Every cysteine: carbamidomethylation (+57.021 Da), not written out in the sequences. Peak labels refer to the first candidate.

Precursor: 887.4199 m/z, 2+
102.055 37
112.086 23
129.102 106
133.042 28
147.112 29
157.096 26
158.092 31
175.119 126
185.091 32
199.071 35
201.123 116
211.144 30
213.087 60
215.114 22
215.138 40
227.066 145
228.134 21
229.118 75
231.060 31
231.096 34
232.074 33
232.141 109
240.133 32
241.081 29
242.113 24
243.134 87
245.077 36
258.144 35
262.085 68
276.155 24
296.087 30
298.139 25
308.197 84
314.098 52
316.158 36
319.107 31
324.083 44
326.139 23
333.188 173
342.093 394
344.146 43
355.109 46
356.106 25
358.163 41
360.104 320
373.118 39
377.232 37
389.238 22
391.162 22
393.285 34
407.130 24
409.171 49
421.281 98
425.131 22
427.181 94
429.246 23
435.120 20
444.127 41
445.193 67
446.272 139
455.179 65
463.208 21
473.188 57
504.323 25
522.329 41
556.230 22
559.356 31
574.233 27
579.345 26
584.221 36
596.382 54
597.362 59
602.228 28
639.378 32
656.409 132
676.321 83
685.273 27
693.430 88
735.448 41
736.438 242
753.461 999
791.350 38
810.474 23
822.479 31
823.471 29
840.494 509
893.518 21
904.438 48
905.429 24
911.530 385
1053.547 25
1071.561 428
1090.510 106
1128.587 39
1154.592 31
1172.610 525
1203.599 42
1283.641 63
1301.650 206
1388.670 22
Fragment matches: y1+ (175.119), y2+ (232.141), y3+ (333.188), y4+ (446.272), y5+ (559.356), y6+ (656.409), y7+ (753.461), y8+ (840.494), y9+ (911.530), y10+ (1071.561), y11+ (1172.610), y12+ (1301.650), b2+ (245.077), b3+ (360.104), b4+ (473.188), b5+ (602.228), y1-NH3+ (158.092), y2-NH3+ (215.114), y3-NH3+ (316.158), y4-NH3+ (429.246), y6-NH3+ (639.378), y7-H2O+ (735.448), y7-NH3+ (736.438), y8-H2O+ (822.479), y8-NH3+ (823.471), y9-H2O+ (893.518), y10-H2O+ (1053.547), y11-H2O+ (1154.592), y12-H2O+ (1283.641), b2-H2O+ (227.066), b3-H2O+ (342.093), b4-H2O+ (455.179), b5-H2O+ (584.221), b6-H2O+ (685.273), a1+ (102.055), a4+ (445.193), a5+ (574.233), SP-CO internal (157.096), SP internal (185.091), DL-CO internal (201.123), PL internal (211.144), ET-H2O internal (213.087), LT internal (215.138), DL internal (229.118), DD internal (231.060), ET internal (231.096), CA internal (232.074), LE internal (243.134), TC internal (262.085), PPL internal (308.197), CAS internal (319.107), DDL internal (344.146), DLE internal (358.163), PPLL internal (421.281), PPLLT internal (522.329), immonium R-NH3 (112.086), immonium C(cam) (133.042)
Proposed peptide: EDDLETCASPPLLTGR (0.99)
Modified residues: only the fixed ones
Precursor mass error: +0.1 ppm
Cleavages seen: 14 of 15

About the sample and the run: Recorded for this sample: run type: standard. Fragmentation by HCD. The peptides are synthetic standards.